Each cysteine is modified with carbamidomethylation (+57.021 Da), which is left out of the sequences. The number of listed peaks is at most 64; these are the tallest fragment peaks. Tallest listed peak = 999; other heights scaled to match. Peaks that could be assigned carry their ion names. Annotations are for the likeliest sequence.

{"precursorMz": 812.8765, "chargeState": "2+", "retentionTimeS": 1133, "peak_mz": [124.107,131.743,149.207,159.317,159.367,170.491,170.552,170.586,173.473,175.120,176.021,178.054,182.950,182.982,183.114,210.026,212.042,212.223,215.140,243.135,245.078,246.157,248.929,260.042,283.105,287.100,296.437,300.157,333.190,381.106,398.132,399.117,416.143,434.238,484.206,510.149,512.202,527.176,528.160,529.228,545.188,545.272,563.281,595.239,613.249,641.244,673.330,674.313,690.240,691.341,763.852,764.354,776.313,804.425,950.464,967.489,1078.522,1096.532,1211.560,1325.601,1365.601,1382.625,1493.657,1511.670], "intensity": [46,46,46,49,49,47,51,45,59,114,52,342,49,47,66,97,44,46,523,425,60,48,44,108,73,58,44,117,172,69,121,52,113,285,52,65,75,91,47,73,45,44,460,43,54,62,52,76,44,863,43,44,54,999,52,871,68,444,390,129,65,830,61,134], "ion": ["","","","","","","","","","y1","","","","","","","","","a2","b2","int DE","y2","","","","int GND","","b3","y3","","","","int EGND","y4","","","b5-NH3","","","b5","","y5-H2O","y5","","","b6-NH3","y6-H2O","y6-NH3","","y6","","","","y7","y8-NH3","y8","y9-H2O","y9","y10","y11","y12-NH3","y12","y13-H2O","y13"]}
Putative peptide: IEGNDEYLQETSAR (confidence 0.99)
Modified residues: none
Chemical formula: C67H105N19O28
Calculated monoisotopic mass: 1623.7376 Da
Error: +0.5 ppm
Intensity explained: 77%
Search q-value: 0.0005
Precursor neutral mass: 1623.738 Da

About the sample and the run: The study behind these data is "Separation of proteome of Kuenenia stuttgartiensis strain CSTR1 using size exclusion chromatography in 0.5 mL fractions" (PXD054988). The sample is from Candidatus Kuenenia stuttgartensis. Cleaved with trypsin. Instrument: Orbitrap Fusion; fragmentation: HCD.